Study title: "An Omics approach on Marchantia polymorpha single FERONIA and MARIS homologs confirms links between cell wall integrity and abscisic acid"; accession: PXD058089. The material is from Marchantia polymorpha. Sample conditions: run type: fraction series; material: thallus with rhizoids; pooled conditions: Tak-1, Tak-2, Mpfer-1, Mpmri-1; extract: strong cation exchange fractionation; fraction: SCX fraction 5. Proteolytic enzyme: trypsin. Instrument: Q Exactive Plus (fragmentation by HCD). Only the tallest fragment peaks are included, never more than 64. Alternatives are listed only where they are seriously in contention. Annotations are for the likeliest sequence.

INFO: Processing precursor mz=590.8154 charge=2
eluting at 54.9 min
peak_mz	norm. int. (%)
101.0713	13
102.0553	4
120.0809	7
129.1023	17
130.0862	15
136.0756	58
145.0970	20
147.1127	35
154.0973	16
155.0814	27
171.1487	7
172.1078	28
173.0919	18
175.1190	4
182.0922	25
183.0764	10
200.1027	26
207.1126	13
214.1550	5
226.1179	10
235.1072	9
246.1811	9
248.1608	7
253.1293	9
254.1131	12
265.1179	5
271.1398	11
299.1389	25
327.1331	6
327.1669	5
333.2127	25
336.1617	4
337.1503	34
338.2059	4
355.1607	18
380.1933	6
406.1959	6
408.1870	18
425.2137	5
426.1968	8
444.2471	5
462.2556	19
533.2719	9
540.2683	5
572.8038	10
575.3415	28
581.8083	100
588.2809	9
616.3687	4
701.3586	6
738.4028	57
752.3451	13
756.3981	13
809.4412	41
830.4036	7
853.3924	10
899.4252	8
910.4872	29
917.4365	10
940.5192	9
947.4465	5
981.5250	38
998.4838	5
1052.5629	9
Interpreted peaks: 147.1127 y1, 246.1811 y2, 333.2127 y3, 462.2556 y4, 575.3415 y5, 738.4028 y6, 809.4412 y7, 910.4872 y8, 981.5250 y9, 1052.5629 y10, 200.1027 b2, 271.1398 b3, 129.1023 y1-18, 130.0862 y1-17, 444.2471 y4-18, 182.0922 b2-18, 183.0764 b2-17, 253.1293 b3-18, 254.1131 b3-17, 355.1607 b4-17, 425.2137 b5-18, 426.1968 b5-17, 588.2809 b6-18, 701.3586 b7-18, 830.4036 b8-18, 917.4365 b9-18, 101.0713 a1, 172.1078 a2, 581.8083 precursor-18^2, 145.0970 int(AT-28), 155.0814 int(AT-18), 173.0919 int(AT), 207.1126 int(AY-28), 235.1072 int(AY), 406.1959 int(YLE), 102.0553 imm(E), 136.0756 imm(Y)
Interpretation: QAATAYLESVK (99%)
Modified residues: none | Chemical formula: C52H85N13O18 | Precursor error: +2.3 ppm | Matched intensity: 76% | Bond coverage: 10 of 10 | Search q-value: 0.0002 | From protein: Uncharacterized protein (AXG93_909s1070, A0A176VFA8) | Protein positions: 28-38 | Precursor neutral mass: 1179.616 Da